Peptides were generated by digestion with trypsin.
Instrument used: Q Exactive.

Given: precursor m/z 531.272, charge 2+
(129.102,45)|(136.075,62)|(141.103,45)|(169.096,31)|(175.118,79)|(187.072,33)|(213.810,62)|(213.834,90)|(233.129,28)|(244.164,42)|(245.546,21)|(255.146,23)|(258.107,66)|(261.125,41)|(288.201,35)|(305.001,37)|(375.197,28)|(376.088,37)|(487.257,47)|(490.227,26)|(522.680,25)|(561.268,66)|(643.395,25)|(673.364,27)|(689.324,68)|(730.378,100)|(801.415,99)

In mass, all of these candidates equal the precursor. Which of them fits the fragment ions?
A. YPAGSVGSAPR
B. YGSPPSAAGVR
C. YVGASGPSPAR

The peptide is YPAGSVGSAPR (A).

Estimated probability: 99%
Fragment annotation: y1+ +R 175.118; y5+ 487.257; y7+ +SV 673.364; y8+ +G 730.378; y9+ +A 801.415; b2+ +YP 261.125; y2-NH3+ 255.146; a2+ 233.129; Imm-Y 136.075